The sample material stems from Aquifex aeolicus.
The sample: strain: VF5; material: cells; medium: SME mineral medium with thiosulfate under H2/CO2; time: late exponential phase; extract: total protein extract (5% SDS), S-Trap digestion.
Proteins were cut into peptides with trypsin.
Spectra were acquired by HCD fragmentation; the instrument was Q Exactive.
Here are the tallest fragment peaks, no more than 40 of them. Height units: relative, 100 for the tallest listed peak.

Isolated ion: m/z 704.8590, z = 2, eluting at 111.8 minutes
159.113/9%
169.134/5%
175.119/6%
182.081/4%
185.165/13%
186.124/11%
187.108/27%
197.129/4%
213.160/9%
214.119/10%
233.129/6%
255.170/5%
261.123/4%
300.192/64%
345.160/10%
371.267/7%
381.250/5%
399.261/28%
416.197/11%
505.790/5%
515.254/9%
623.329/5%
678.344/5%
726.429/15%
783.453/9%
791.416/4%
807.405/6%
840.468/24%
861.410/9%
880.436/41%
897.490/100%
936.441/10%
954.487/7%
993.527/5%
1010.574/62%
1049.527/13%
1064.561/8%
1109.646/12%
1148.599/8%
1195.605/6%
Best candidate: YPVLEEEAGFVR [0.90]
Modifications: none; Chemical formula: C65H97N15O20; Share of listed intensity explained: 10%; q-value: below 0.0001; Observed mass: 1407.703 Da; Residues the ladder does not order: E6-V11
Fragment matches:
y9: 1049.527
y8: 936.441
y10: 1148.599
y1: 175.119
a2: 233.129
y7: 807.405
y11^2+: 623.329
b2: 261.123
Likely also present: SVLVIGGGPAGLAAAR/2 at m/z 704.92, with b2 187.108, b3 300.192, b4 399.261, y8 726.429, y9 783.453, y10 840.468, y11 897.490, y12 1010.574, y13 1109.646